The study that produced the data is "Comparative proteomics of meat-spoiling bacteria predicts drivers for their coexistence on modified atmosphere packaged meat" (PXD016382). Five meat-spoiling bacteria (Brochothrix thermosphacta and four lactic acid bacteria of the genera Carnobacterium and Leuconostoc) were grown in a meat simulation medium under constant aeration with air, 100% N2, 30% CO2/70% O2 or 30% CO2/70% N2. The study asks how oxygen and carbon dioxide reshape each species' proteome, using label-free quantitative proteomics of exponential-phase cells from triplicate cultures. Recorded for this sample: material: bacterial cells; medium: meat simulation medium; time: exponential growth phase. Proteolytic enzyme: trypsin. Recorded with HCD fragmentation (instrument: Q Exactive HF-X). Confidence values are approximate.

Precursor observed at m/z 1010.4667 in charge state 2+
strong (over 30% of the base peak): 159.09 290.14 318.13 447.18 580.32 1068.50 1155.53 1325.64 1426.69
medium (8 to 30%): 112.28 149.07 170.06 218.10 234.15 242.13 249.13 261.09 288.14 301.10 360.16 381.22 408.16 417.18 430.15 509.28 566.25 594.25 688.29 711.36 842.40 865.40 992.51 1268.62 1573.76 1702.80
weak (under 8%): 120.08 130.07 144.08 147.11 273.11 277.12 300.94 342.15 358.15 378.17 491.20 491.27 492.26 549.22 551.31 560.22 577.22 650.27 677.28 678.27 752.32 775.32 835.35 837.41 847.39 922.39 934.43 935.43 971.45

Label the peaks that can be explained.
147.11 y_1
234.15 y_2
381.22 y_3
509.28 y_4
580.32 y_5
711.36 y_6
842.40 y_7
971.45 y_8
1068.50 y_9
1155.53 y_10
1268.62 y_11
1325.64 y_12
1426.69 y_13
1573.76 y_14
1702.80 y_15
318.13 b_2
447.18 b_3
594.25 b_4
752.32 b_6
865.40 b_7
491.27 y_4-H2O
492.26 y_4-NH3
677.28 b_5-H2O
847.39 b_7-H2O
934.43 b_8-H2O
290.14 a_2
837.41 a_7
249.13 FT internal
261.09 ME internal
277.12 EF internal
358.15 PEM internal
360.16 EFT-H2O internal
378.17 EFT internal
408.16 MEF internal
688.29 PEMMAQ internal
120.08 imm F
159.09 imm W
935.43 b_8-H2O isotope

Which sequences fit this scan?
{"WMEFTGLSPEMMAQFSK": "99%"}

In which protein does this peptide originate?
Protein DltD (dltD, A0A7Z8CYP8, Carnobacterium divergens), residues 325 to 341.

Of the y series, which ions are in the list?
y1, y2, y3, y4, y5, y6, y7, y8, y9, y10, y11, y12, y13, y14 and y15.